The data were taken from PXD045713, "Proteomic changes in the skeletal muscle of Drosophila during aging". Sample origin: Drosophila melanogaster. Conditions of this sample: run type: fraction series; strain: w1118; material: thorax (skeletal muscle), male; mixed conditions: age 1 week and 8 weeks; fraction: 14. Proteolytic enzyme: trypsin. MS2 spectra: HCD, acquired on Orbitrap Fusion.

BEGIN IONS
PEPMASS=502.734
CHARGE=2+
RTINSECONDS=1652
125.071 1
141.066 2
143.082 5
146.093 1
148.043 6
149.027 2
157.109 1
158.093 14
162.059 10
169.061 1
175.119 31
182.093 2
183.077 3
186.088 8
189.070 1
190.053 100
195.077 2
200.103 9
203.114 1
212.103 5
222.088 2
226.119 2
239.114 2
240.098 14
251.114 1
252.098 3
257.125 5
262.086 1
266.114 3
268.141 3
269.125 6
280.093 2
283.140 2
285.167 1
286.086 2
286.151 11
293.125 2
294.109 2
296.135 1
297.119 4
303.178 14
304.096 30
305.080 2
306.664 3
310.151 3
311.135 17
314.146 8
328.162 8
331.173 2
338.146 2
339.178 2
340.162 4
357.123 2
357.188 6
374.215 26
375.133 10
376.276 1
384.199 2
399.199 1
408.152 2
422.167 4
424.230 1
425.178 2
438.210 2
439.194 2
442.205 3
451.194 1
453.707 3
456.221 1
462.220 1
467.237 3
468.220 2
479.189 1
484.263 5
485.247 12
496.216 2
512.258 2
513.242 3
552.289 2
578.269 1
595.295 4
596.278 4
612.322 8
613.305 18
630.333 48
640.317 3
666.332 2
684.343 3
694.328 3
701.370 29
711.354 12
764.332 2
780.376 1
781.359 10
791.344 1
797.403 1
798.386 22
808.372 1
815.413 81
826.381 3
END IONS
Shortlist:
* [+42.0106]-M[+15.9949]NAQQAQR | 0.98
Mods: acetylation on the N-terminus and oxidation on M1 | Chemical formula: C38H65N15O15S | Monoisotopic mass: 1003.4505 Da | Share of listed intensity explained: 75% | Bonds covered: 6 of 7 | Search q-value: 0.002 | Residues whose order the peaks leave open: none
Peaks accounted for: 175.119 y_1, 303.178 y_2, 374.215 y_3, 630.333 y_5, 701.370 y_6, 815.413 y_7, 190.053 b_1, 304.096 b_2, 375.133 b_3, 157.109 y_1-18, 158.093 y_1-17, 285.167 y_2-18, 286.151 y_2-17, 357.188 y_3-17, 484.263 y_4-18, 485.247 y_4-17, 613.305 y_5-17, 684.343 y_6-17, 798.386 y_7-17, 240.098 b_2-64, 286.086 b_2-18, 311.135 b_3-64, 357.123 b_3-18, 439.194 b_4-64, 162.059 a_1, 186.088 int NA, 200.103 int AQ, 257.125 int QQ, 314.146 int NAQ, 328.162 int AQQ, 399.199 int AQQA, 442.205 int NAQQ, 456.221 int QQAQ